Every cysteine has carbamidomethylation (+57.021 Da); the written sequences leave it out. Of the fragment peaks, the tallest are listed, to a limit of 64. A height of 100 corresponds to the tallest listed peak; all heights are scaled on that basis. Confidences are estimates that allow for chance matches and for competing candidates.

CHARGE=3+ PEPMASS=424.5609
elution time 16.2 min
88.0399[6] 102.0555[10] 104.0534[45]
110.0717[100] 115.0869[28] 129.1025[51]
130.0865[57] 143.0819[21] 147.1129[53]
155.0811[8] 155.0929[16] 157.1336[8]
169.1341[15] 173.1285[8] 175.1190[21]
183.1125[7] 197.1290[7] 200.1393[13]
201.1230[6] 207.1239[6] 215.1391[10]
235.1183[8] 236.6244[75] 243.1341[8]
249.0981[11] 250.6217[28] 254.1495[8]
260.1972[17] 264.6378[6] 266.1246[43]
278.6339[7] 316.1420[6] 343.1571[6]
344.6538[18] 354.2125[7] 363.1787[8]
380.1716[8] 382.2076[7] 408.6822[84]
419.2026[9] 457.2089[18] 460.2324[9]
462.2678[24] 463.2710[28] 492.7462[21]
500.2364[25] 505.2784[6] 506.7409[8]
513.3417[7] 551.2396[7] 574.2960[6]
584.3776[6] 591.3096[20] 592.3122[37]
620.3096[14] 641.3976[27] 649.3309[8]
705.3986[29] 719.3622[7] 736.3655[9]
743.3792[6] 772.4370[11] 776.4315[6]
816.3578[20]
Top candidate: HQPHMGAGPVIK
Probability: 0.99
Modified residues: none; Chemical formula: C56H90N18O14S; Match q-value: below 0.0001; From protein: M18 family aminopeptidase (MXAN_2382, Q1D9S1); Taxon: Myxococcus xanthus; Measured neutral mass: 1270.661 Da; Stretches of unproven order: H1-Q2
Fragment annotation: imm(H) = 110.0717 | b8(2+) = 408.6822 | y1-NH3 = 130.0865 | y1 = 147.1129 | y1-H2O = 129.1025 | imm(M) = 104.0534 | b2 = 266.1246 | b4(2+) = 250.6217 | y7 = 641.3976 | b4 = 500.2364 | b8 = 816.3578 | b6(2+) = 344.6538 | b9(2+) = 457.2089 | y2 = 260.1972 | internal PV-CO = 169.1341 | b2-NH3 = 249.0981 | y8 = 772.4370 | internal PH = 235.1183 | b7(2+) = 380.1716 | b10(2+) = 506.7409 | internal GP = 155.0811 | b3 = 363.1787 | internal GPV = 254.1495 | internal PV = 197.1290 | internal PHMGAG = 551.2396 | y5 = 513.3417 | b5(2+) = 316.1420 | internal PH-CO = 207.1239 | y6 = 584.3776

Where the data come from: The sample was prepared from Myxococcus xanthus DK 1622. Recorded for this sample: strain: DK1622 derivative. The protein sample was treated with trypsin for digestion. Measured on Q Exactive.